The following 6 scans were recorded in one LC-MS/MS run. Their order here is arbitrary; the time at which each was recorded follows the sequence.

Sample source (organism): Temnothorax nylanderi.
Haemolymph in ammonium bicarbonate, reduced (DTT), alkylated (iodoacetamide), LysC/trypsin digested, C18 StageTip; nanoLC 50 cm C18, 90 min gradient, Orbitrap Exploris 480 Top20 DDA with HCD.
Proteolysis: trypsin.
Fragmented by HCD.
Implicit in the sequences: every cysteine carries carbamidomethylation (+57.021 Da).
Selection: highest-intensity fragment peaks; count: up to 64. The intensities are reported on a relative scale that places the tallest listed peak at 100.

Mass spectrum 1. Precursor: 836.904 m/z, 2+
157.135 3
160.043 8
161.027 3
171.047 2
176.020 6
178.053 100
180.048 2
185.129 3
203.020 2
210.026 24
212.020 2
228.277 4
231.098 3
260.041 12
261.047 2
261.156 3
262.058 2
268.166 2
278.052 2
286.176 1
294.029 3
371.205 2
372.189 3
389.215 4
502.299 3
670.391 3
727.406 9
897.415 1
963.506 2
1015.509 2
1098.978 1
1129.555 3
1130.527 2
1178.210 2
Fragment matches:
261.16: y2 +NK
389.22: y3 +Q
502.30: y4 +L
670.39: y6 +PA
727.41: y7 +G
1015.51: y9 +CQ
1129.56: y10 +N
185.13: b2 +AL
286.18: b3 +T
371.21: y3-H2O
372.19: y3-NH3
268.17: b3-H2O
157.14: a2
Match: ALTEENCQGPALQNK
Probability: 0.99
Elution time: 40.2 minutes

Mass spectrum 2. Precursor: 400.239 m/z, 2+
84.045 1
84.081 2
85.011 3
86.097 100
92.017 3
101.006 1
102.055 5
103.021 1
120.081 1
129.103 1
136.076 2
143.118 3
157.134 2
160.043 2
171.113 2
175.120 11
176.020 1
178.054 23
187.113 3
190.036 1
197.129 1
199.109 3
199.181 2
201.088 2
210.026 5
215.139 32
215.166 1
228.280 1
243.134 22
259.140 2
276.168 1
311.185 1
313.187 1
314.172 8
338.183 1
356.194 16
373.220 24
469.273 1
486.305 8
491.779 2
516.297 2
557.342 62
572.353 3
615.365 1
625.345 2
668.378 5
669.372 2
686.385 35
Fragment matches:
175.12: y1 +R
276.17: y2 +T
373.22: y3 +P
486.31: y4 +L
557.34: y5 +A
686.39: y6 +E
243.13: b2 +IE
314.17: b3 +A
259.14: y2-NH3
356.19: y3-NH3
469.27: y4-NH3
668.38: y6-H2O
215.14: a2
171.11: int PT-CO
199.11: int PT
201.09: int EA
84.05: imm E-H2O
86.10: imm L/I
102.06: imm E
Match: IEALPTR
Probability: 0.99
Elution time: 61.3 minutes

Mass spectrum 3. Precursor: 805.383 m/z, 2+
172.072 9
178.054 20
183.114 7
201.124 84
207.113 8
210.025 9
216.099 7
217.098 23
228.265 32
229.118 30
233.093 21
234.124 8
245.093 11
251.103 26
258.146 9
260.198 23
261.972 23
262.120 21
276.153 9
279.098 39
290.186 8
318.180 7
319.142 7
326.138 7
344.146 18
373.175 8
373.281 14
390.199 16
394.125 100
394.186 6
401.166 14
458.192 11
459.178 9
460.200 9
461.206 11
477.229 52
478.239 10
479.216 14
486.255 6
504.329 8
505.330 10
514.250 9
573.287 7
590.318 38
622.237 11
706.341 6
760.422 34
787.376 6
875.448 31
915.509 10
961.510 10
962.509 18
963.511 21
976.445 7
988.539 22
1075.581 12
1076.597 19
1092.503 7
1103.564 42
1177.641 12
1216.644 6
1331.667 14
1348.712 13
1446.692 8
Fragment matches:
276.15: y2 +EK
390.20: y3 +N
477.23: y4 +S
590.32: y5 +L
760.42: y7 +GI
875.45: y8 +N[Deamidated]
988.54: y9 +L
1103.56: y10 +D
1216.64: y11 +I
1331.67: y12 +D
1446.69: y13 +D
279.10: b2 +YD
394.13: b3 +D
622.24: b5 +ID
258.15: y2-H2O
373.18: y3-NH3
460.20: y4-NH3
573.29: y5-NH3
486.26: y9-NH3^2+
251.10: a2
183.11: int LS-H2O
201.12: int LS
229.12: int DI
344.15: int DDI
401.17: int DLN[Deamidated]G
Match: YDDIDLN[Deamidated]GILSNEK
Probability: 0.99
Elution time: 93.2 minutes

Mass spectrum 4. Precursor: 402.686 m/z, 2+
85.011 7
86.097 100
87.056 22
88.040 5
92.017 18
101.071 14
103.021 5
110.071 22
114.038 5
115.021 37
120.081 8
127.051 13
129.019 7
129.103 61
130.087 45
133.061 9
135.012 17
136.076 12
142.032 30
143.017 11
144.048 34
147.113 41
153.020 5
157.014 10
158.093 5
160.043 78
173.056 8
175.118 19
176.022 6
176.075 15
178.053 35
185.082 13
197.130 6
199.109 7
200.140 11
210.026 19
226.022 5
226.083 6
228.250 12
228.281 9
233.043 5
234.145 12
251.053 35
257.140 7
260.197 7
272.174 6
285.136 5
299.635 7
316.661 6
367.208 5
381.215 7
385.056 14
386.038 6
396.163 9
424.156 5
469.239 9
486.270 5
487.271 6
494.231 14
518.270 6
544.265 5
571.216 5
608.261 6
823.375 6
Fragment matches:
147.11: y1 +K
234.15: y2 +S
381.22: y3 +F
518.27: y4 +H
316.66: y5^2+ +N
173.06: b2 +GD
424.16: b4 +NH
571.22: b5 +F
129.10: y1-H2O
130.09: y1-NH3
396.16: a4
87.06: imm N
88.04: imm D
110.07: imm H
120.08: imm F
Match: GDNHFSK
Probability: 0.98
Elution time: 20.4 minutes

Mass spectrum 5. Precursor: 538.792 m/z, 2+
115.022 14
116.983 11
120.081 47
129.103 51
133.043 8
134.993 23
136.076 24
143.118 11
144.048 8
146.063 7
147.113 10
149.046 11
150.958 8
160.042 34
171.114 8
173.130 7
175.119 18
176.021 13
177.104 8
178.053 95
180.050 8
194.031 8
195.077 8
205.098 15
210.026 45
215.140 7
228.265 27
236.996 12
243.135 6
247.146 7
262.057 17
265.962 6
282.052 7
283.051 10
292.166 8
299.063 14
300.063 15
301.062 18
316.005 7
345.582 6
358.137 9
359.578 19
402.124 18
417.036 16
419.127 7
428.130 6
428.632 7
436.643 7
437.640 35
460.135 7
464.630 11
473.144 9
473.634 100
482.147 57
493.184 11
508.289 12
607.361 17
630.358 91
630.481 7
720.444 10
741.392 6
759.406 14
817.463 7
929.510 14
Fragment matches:
175.12: y1 +R
630.36: y6
759.41: y7 +E
929.51: y9 +GL
205.10: b2 +FG
741.39: y7-H2O
177.10: a2
120.08: imm F
Match: FGLEPSASIR
Probability: 0.99
Elution time: 66.9 minutes

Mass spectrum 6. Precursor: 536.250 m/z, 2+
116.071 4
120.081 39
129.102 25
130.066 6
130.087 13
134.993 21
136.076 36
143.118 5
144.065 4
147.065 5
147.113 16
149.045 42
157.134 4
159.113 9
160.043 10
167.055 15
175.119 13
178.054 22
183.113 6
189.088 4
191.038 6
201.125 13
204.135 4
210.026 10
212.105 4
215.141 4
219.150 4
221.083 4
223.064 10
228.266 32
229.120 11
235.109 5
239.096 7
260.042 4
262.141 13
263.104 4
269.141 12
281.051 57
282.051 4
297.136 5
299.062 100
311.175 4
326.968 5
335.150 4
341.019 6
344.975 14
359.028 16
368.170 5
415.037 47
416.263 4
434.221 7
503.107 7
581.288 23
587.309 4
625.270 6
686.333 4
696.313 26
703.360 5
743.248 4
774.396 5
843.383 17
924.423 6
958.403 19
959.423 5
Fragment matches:
175.12: y1 +R
335.15: y2 +C
434.22: y3 +V
581.29: y4 +F
696.31: y5 +D
843.38: y6 +F
958.40: y7 +D
229.12: b2 +LD
201.13: a2
120.08: imm F
Match: LDFDFVCR
Probability: 0.99
Elution time: 87.4 minutes